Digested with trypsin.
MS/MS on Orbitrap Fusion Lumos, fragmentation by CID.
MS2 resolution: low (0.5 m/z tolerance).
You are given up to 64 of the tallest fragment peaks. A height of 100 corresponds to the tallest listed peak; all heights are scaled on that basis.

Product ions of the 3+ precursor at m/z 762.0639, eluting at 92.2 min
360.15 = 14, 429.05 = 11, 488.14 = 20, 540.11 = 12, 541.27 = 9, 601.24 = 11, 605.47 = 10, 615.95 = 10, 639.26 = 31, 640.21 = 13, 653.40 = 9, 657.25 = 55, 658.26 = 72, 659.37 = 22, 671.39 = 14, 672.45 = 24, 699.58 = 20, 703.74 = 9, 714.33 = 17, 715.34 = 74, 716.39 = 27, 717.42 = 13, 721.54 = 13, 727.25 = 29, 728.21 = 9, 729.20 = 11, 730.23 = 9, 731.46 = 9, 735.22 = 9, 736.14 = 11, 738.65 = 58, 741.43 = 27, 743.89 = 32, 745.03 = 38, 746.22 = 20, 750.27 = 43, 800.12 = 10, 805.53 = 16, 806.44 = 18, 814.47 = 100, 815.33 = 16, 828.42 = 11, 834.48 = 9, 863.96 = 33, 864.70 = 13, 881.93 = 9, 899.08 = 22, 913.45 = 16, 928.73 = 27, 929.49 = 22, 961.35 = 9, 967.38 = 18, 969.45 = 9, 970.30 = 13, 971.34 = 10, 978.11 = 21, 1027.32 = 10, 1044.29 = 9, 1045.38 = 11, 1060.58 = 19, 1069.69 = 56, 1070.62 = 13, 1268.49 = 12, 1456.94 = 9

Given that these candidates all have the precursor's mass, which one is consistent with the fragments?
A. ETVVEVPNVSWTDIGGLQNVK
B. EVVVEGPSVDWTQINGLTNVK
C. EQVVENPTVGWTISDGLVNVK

Choice A (ETVVEVPNVSWTDIGGLQNVK).

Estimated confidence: high, 99%
Ions assigned: y_3 = 360.15; b_4 = 429.05; y_4 = 488.14; b_5-H2O = 540.11; y_5 = 601.24; y_11 2+ = 615.95; b_6-H2O = 639.26; b_6-H2O iso1 = 640.21; b_6 = 657.25; y_6 = 658.26; b_12 2+ = 671.39; y_7 = 715.34; y_7 iso1 = 716.39; b_13 2+ = 729.20; y_15 2+ = 814.47; y_8 = 828.42; y_16 2+ = 863.96; b_17 2+ = 899.08; b_9 = 967.38; y_18 2+ = 978.11; b_20-H2O 2+ = 1060.58; b_20 2+ = 1069.69